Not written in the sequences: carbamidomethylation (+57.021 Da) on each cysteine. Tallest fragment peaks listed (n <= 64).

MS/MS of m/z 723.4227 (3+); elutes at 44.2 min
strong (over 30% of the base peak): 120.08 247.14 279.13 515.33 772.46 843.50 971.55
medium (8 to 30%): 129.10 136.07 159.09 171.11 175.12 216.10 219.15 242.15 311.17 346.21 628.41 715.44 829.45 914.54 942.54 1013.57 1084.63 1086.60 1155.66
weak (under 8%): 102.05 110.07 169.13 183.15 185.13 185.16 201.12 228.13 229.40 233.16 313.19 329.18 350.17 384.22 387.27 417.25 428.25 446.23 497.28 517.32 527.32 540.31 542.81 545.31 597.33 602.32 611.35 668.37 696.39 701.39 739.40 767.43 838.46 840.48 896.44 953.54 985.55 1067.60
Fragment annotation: [(175.12, "y1"), (387.27, "y3"), (515.33, "y5"), (628.41, "y6"), (715.44, "y7"), (772.46, "y8"), (843.50, "y9"), (914.54, "y10"), (971.55, "y11"), (1084.63, "y12"), (1155.66, "y13"), (247.14, "b2"), (346.21, "b3"), (417.25, "b4"), (545.31, "b6"), (602.32, "b7"), (701.39, "b8"), (829.45, "b10"), (942.54, "b11"), (1013.57, "b12"), (953.54, "y11-H2O"), (1067.60, "y12-NH3"), (219.15, "a2"), (171.11, "int. VA"), (185.13, "int. LA"), (201.12, "int. SL"), (216.10, "int. AGS"), (228.13, "int. VAG"), (242.15, "int. AGL"), (313.19, "int. AGLA"), (329.18, "int. AGSL"), (120.08, "imm F")]
Proposed sequence: VFVAGAGVAGLAAIGAAGSLGAIVR
Confidence in the match: near certain, 99%
Modifications: none; Molecular formula: C98H166N28O27; Calculated monoisotopic mass: 2167.2477 Da; Mass error: -0.7 ppm; Bonds covered: 19 of 24; Protein match: NAD(P) transhydrogenase subunit alpha (VC_A0563, Q9KM26); Location: 168-192; Taxon: Vibrio cholerae; Neutral mass: 2167.246 Da

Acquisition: Biological source: Vibrio cholerae O1 biovar El Tor str. N16961. The sample: material: cell lysate immunoprecipitate; genotype: wild type with empty vector control; treatment: anti-FLAG pull-down; medium: LB; time: mid-log phase. The proteins underwent trypsin digestion. The fragmentation method was HCD, and the measurements were made on Q Exactive Plus.